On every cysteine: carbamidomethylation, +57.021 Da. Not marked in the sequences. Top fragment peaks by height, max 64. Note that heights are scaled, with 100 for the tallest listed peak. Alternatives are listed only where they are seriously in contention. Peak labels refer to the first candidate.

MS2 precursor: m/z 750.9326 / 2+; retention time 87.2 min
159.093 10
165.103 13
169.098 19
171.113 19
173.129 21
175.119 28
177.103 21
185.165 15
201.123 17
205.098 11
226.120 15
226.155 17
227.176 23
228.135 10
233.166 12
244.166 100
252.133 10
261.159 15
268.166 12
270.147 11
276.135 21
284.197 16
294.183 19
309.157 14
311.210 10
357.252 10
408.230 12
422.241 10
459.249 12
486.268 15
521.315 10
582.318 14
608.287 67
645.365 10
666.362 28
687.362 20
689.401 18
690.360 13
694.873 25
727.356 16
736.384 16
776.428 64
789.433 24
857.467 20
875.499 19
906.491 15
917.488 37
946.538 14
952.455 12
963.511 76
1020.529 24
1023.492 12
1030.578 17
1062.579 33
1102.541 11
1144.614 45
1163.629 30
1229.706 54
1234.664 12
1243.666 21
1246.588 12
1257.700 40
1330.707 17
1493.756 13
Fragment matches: y2 (244.166), a11 (1229.706), b10 (1144.614), b11 (1257.700), b8 (917.488), b7 (789.433), b9 (1030.578), y2-H2O (226.155), b4 (486.268), b6 (690.360), b8 2+ (459.249), y3 (357.252)
Suggested sequence: IRTDFGVQINLPK, probability 0.99
Calculated mass: 1499.8460 Da | Error: +3.1 ppm | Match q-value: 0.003 | Protein match: K Homology domain-containing protein (A0A8R2QUL6) | Protein positions: 1055-1067 | Measured neutral mass: 1499.851 Da | Stretches of unproven order: I1-D4, F5-G6, P12-K13

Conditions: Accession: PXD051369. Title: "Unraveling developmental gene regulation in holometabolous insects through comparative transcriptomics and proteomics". Taxonomy: Bombyx mori. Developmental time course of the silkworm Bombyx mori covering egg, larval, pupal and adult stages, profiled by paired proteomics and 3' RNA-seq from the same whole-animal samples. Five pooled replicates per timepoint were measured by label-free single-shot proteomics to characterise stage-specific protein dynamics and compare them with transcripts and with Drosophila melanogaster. The proteins had been digested by trypsin. The instrument in this experiment was Orbitrap Exploris 480; ions were fragmented by HCD.